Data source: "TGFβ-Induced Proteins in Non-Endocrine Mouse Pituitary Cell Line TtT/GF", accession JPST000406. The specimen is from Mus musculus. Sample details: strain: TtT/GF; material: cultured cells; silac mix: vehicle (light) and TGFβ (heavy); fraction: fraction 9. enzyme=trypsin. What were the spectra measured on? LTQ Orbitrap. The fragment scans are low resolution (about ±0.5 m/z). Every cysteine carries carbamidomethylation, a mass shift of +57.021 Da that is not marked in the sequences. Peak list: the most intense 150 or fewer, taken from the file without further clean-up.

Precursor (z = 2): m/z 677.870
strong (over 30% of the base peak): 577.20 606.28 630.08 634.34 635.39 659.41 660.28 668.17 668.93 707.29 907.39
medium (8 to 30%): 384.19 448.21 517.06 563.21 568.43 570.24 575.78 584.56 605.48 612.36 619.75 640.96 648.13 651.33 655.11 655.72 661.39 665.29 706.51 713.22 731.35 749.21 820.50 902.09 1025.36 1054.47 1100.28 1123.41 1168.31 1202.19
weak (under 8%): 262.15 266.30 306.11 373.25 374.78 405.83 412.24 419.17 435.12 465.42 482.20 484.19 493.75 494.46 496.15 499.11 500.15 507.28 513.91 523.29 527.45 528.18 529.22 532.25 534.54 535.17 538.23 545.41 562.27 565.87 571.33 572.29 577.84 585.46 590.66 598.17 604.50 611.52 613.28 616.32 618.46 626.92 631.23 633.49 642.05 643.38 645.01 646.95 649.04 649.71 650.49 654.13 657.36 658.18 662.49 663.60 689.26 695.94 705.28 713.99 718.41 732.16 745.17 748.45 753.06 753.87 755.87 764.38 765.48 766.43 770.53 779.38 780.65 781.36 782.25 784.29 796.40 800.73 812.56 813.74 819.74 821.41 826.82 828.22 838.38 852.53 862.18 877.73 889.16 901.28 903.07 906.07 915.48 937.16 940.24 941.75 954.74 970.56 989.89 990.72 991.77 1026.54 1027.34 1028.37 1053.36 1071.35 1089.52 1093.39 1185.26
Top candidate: SVNFSLTPNEIK(+6) (99%)
Elemental formula: C54[13C]6H97N15O20 | Theoretical neutral mass: 1353.7236 Da | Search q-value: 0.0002 | Source protein: Microtubule-associated protein 1B (Map1b, P14873)
Fragment ions: 448.21 b4, 517.06 b5-H2O, 535.17 b5, 606.28 y5, 634.34 y11 2+, 648.13 b6, 649.04 b6 isotope, 707.29 y6, 731.35 b7-H2O, 749.21 b7, 820.50 y7, 821.41 y7 isotope, 907.39 y8, 1054.47 y9, 1089.52 b10, 1168.31 y10